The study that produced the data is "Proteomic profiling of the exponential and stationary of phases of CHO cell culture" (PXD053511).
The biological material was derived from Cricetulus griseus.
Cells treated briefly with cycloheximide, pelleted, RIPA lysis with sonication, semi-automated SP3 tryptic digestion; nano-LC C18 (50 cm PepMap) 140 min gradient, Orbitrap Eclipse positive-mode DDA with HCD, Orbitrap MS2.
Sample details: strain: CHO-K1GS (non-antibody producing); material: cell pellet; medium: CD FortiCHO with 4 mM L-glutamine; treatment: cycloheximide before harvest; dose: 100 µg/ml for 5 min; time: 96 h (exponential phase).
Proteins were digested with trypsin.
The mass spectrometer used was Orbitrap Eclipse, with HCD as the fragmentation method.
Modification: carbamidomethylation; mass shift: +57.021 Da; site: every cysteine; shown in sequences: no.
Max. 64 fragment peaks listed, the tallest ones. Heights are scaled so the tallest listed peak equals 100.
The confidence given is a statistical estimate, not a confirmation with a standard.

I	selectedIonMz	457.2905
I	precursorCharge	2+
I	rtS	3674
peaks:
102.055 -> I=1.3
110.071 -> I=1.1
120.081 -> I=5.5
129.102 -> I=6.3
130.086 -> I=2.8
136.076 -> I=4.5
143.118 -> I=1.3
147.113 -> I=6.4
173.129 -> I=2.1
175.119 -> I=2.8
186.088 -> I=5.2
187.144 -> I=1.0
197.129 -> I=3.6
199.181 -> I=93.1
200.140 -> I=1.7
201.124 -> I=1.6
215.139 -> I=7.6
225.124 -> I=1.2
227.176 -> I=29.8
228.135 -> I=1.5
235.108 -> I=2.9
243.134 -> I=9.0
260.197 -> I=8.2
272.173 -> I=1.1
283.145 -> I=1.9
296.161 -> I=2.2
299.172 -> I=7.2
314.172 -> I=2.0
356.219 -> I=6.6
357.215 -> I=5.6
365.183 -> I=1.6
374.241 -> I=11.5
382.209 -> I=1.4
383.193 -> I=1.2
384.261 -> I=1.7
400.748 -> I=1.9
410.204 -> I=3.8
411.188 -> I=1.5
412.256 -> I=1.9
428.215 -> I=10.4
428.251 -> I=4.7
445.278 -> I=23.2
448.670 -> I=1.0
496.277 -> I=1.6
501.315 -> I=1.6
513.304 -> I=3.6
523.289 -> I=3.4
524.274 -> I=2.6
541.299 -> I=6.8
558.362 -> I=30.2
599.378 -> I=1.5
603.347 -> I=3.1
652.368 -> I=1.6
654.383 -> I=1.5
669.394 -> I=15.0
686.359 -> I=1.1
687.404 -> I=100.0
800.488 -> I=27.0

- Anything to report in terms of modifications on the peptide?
  Nope.

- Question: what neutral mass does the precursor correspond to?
  Taking the proton mass 1.00728 off the m/z and then multiplying by 2 gives 912.566 Da.

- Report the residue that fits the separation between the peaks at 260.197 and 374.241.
  Gap 114.044: asparagine (N), residue mass 114.043.

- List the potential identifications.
  1) LLEIANLK: 0.99

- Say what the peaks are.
  147.113 is y1, 260.197 is y2, 374.241 is y3, 445.278 is y4, 558.362 is y5, 687.404 is y6, 800.488 is y7, 400.748 is y7(2+), 227.176 is b2, 356.219 is b3, 654.383 is b6, 129.102 is y1-18, 130.086 is y1-17, 357.215 is y3-17, 428.251 is y4-17, 669.394 is y6-18, 199.181 is a2, 186.088 is internal-AN, 200.140 is internal-NL-28, 215.139 is internal-LE-28, 225.124 is internal-LE-18, 228.135 is internal-NL, 243.134 is internal-LE, 296.161 is internal-EIA-18, 299.172 is internal-IAN, 314.172 is internal-EIA, 412.256 is internal-IANL, 428.215 is internal-EIAN, 102.055 is Imm-E

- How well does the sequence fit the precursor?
  Using the theoretical m/z of 457.2895, one obtains an error of +2.2 ppm.

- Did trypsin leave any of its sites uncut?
  No, none.

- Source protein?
  Ribosomal RNA processing protein 1 homolog B isoform X2 (Rrp1b, A0A8C2LUX2), residues 305 to 312 (not unique: other genes encoding it, 2).